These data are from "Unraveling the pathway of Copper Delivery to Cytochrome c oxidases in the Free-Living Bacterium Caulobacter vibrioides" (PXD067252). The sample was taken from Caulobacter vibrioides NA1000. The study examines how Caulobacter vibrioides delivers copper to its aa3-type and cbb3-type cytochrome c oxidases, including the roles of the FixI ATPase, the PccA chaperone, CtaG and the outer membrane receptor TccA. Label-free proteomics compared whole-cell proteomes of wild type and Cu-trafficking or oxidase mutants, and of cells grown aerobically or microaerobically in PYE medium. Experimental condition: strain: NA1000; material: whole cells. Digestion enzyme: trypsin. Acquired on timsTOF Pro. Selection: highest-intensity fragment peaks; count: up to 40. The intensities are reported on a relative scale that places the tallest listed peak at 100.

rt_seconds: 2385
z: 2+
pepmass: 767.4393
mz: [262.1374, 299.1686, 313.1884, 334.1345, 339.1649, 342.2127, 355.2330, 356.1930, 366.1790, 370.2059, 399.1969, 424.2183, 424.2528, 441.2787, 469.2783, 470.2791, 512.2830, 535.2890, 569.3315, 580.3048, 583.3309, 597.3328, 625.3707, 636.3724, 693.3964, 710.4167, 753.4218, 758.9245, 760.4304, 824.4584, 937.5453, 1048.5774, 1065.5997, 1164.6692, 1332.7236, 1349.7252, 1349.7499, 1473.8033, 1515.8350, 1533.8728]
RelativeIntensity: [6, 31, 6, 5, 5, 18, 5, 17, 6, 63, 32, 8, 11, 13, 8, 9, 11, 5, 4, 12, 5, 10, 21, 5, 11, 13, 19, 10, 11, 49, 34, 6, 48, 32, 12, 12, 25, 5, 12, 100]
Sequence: ALNAVQIAQLLHDK
Match probability: 99%
Mods: none | Elemental formula: C68H116N20O20 | Share of listed intensity explained: 83% | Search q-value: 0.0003 | Precursor neutral mass: 1532.864 Da | Termini: one end was not made by the enzyme | Order not fixed by the main ion series: A1-L2, D13-K14
Peak annotations: y2 262.1374, b3 299.1686, int. QIA 313.1884, a4 342.2127, int. QLL 355.2330, b4 370.2059, y3 399.1969, a5 441.2787, b5 469.2783, y4 512.2830, b6-17 580.3048, b6 597.3328, y5 625.3707, b7-17 693.3964, b7 710.4167, y6 753.4218, precursor-17(2+) 758.9245, y7 824.4584, y8 937.5453, y9-17 1048.5774, y9 1065.5997, y10 1164.6692, y12-17 1332.7236, y12 1349.7499, precursor 1533.8728